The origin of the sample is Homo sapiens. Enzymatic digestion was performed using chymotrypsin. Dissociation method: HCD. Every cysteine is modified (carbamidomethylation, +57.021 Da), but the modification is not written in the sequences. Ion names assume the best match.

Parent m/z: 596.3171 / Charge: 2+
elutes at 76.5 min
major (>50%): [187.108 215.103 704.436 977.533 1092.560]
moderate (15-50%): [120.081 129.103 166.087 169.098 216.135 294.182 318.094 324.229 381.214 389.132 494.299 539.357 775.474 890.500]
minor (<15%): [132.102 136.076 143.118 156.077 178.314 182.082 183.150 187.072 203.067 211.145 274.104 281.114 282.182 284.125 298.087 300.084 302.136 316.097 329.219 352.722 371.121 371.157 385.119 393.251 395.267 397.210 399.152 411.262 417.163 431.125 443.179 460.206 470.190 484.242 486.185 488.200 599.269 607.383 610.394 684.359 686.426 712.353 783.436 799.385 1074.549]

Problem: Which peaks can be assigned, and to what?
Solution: 166.087: y1 +F, 294.182: y2 +K, 381.214: y3 +S, 494.299: y4 +L, 607.383: y5 +I, 704.436: y6 +P, 352.722: y6^2, 775.474: y7 +A, 890.500: y8 +D, 977.533: y9 +S, 1092.560: y10 +D, 215.103: b2 +VD, 302.136: b3 +S, 417.163: b4 +D, 488.200: b5 +A, 686.426: y6-H2O, 1074.549: y10-H2O, 284.125: b3-H2O, 399.152: b4-H2O, 470.190: b5-H2O, 187.108: a2, 460.206: a5, 169.098: int. AP, 183.150: int. PI-CO, 187.072: int. DA, 203.067: int. DS, 211.145: int. PI, 216.135: int. SK, 274.104: int. SDA, 282.182: int. API, 300.084: int. DSD-H2O, 318.094: int. DSD, 324.229: int. PIL, 329.219: int. LSK, 371.157: int. SDAP, 389.132: int. DSDA, 395.267: int. APIL, 397.210: int. DAPI, 411.262: int. PILS, 539.357: int. PILSK, 120.081: Imm-F

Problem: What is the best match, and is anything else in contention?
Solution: VDSDAPILSKF
Confidence in the match: very high, 99%

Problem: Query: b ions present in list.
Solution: b2, b3, b4 and b5.